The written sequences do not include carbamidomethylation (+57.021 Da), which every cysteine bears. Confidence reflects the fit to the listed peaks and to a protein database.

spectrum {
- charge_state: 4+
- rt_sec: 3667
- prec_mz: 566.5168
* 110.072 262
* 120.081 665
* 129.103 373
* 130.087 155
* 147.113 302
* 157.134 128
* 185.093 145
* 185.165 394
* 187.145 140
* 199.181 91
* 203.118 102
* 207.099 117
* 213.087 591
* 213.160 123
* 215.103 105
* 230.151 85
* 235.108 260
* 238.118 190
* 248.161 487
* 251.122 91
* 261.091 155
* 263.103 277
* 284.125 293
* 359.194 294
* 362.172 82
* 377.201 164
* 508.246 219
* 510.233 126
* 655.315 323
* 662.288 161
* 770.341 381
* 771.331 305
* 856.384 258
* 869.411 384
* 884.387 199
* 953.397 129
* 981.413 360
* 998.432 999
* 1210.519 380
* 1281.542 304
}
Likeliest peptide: HKEDCTLNPDALVDFMETK [almost certain]
Bonds covered: 12 of 18; Measured neutral mass: 2262.038 Da
Fragment assignments:
110.072 → imm. H
120.081 → imm. F
129.103 → y1-H2O+
130.087 → y1-NH3+
147.113 → y1+
185.093 → int(PD-CO)
185.165 → int(LV-CO)
213.087 → int(PD)
213.160 → int(LV)
215.103 → int(VD)
230.151 → y2-H2O+
235.108 → int(DF-CO)
248.161 → y2+
261.091 → int(ME)
263.103 → int(DF)
284.125 → int(PDA)
359.194 → y3-H2O+
362.172 → int(VDF)
377.201 → y3+
508.246 → y4+
510.233 → b4+
655.315 → y5+
770.341 → y6+
869.411 → y7+
884.387 → b7+
981.413 → b8-NH3+
998.432 → b8+
1210.519 → b10+
1281.542 → b11+

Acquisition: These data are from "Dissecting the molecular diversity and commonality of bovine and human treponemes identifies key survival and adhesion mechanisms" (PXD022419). Experimental condition: material: cell pellet. The peptides come from proteins digested with trypsin. The instrument was Q Exactive.